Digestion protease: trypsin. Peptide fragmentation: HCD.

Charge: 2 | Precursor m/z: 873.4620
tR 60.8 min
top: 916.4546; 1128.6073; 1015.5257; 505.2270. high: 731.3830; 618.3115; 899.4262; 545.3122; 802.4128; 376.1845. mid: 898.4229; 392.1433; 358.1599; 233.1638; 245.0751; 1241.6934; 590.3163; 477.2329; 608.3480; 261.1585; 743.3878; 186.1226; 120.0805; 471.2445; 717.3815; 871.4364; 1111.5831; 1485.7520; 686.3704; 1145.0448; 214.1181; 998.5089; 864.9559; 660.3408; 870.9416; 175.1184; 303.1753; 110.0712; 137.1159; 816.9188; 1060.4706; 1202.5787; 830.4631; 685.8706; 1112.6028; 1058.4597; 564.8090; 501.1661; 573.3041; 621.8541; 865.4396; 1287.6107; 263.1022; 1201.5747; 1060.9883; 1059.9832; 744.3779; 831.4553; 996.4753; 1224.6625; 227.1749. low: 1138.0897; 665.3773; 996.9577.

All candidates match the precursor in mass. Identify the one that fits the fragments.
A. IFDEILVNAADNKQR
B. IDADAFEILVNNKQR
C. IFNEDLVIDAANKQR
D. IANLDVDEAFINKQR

Option A, IFDEILVNAADNKQR. How many b and y ions does each candidate match? 18 for A, 4 for B, 10 for C and 4 for D.

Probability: 99%
What each peak is:
m/z 175.1184: y1+ +R
m/z 303.1753: y2+ +Q
m/z 545.3122: y4+ +NK
m/z 660.3408: y5+ +D
m/z 802.4128: y7+ +AA
m/z 916.4546: y8+ +N
m/z 1128.6073: y10+ +LV
m/z 564.8090: y10++
m/z 1241.6934: y11+ +I
m/z 685.8706: y12++ +E
m/z 1485.7520: y13+ +D
m/z 743.3878: y13++
m/z 816.9188: y14++ +F
m/z 261.1585: b2+ +IF
m/z 376.1845: b3+ +D
m/z 505.2270: b4+ +E
m/z 618.3115: b5+ +I
m/z 830.4631: b7+ +LV
m/z 899.4262: y8-NH3+
m/z 1111.5831: y10-NH3+
m/z 1224.6625: y11-NH3+
m/z 998.5089: b9-NH3+
m/z 233.1638: a2+
m/z 477.2329: a4+
m/z 590.3163: a5+
m/z 186.1226: VN-CO internal
m/z 214.1181: VN internal
m/z 227.1749: IL internal
m/z 245.0751: DE internal
m/z 263.1022: FD internal
m/z 358.1599: DEI internal
m/z 392.1433: FDE internal
m/z 471.2445: DEIL internal
m/z 120.0805: imm(F)
m/z 686.3704: y12++ isotope